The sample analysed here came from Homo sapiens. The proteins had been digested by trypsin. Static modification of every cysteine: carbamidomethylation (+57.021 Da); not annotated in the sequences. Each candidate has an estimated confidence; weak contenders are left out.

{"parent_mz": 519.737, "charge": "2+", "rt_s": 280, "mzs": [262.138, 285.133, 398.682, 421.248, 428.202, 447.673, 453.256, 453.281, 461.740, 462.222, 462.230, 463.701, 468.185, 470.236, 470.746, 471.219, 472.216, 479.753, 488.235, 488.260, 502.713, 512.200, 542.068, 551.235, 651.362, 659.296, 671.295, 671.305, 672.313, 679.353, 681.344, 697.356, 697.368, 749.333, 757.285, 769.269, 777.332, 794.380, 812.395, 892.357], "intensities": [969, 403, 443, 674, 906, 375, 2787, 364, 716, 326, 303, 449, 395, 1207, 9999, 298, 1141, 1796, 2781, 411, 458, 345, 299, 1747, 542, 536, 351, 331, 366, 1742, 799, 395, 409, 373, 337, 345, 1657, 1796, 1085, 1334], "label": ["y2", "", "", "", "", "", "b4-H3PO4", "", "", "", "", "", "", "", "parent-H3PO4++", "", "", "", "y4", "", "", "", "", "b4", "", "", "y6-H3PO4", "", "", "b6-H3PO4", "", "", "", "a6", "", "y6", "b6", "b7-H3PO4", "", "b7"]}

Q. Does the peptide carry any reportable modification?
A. Yes, the peptide is modified: phosphorylation on S4.

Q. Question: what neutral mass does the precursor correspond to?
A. It comes to 1037.459 Da, via (m/z − 1.00728) × 2.

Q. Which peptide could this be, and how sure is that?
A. LRNS[Phospho]PEDK
How sure: fairly confident
Not ruled out: -

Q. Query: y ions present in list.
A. y2, y4 and y6.

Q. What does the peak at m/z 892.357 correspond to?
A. m/z 892.357 is labelled b7, which refers to the first 7 residues (LRNSPED), charge 1+.